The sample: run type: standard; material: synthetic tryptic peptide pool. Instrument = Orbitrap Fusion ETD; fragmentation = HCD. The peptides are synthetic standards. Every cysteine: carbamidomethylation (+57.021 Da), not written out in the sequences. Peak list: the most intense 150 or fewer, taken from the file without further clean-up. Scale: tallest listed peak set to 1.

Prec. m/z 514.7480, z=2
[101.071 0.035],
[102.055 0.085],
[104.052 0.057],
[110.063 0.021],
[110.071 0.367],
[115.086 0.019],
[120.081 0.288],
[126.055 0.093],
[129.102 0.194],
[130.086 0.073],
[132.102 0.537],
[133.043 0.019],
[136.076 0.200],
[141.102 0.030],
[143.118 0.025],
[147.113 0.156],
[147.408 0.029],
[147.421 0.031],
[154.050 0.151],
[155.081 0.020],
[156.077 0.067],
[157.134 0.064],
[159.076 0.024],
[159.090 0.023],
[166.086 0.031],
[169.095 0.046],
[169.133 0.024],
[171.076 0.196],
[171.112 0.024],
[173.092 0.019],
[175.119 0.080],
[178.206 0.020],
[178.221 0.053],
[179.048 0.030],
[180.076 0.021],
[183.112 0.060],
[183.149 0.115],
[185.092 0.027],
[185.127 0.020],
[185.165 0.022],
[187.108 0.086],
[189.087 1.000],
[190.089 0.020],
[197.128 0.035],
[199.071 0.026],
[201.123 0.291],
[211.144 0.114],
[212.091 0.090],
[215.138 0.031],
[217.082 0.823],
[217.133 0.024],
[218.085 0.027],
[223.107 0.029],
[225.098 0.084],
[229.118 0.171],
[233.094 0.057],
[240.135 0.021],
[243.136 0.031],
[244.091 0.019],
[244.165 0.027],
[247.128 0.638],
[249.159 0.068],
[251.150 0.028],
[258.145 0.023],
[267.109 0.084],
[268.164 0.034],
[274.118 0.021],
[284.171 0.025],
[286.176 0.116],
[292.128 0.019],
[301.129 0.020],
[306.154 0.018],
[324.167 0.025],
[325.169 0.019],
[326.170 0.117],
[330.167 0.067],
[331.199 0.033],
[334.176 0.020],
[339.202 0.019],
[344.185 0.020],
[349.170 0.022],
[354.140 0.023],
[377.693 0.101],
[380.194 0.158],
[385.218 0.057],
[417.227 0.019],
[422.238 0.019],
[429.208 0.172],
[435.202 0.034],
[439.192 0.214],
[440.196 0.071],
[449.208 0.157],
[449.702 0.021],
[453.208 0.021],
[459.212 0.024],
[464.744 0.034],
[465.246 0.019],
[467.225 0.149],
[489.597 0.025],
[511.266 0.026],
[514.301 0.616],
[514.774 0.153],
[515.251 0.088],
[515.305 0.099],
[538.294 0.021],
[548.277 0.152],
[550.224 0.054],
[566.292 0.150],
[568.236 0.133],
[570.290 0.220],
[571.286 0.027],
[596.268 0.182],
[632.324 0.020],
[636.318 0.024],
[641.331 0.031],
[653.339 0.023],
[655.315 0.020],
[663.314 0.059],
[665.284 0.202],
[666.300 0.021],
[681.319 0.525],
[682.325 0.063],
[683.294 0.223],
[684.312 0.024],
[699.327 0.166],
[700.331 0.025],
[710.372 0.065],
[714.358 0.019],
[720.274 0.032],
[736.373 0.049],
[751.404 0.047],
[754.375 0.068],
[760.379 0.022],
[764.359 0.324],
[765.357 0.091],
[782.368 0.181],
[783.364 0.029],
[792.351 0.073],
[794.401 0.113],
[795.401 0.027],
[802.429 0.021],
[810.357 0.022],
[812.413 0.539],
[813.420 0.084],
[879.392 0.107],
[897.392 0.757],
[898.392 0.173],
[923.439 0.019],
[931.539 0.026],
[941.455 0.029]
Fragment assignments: 132.102 = y1 | 247.128 = y2 | 570.290 = y5 | 699.327 = y6 | 812.413 = y7 | 941.455 = y8 | 217.082 = b2 | 330.167 = b3 | 459.212 = b4 | 596.268 = b5 | 683.294 = b6 | 782.368 = b7 | 897.392 = b8 | 229.118 = y2-H2O | 681.319 = y6-H2O | 794.401 = y7-H2O | 923.439 = y8-H2O | 199.071 = b2-H2O | 665.284 = b6-H2O | 764.359 = b7-H2O | 879.392 = b8-H2O | 189.087 = a2 | 754.375 = a7 | 169.095 = SV-H2O internal | 187.108 = SV internal | 215.138 = EL-CO internal | 225.098 = HS internal | 243.136 = EL internal | 267.109 = EH internal | 306.154 = HSV-H2O internal | 324.167 = HSV internal | 354.140 = EHS internal | 380.194 = LEH internal | 439.192 = HSVD internal | 453.208 = EHSV internal | 467.225 = LEHS internal | 102.055 = Imm-E | 110.071 = Imm-H | 190.089 = a2 isotope | 218.085 = b2 isotope | 440.196 = HSVD internal isotope | 571.286 = y5 isotope | 682.325 = y6-H2O isotope | 700.331 = y6 isotope | 765.357 = b7-H2O isotope | 783.364 = b7 isotope | 795.401 = y7-H2O isotope | 813.420 = y7 isotope | 898.392 = b8 isotope
Interpretation: SELEHSVDL (confidence 99%)
PTMs: none | Calculated monoisotopic mass: 1027.4822 Da | Share of listed intensity explained: 58% | Cleavages seen: 8 of 8 | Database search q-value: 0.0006 | Measured neutral mass: 1027.481 Da | Cleavage: one end was not made by the enzyme | Residues whose order the peaks leave open: none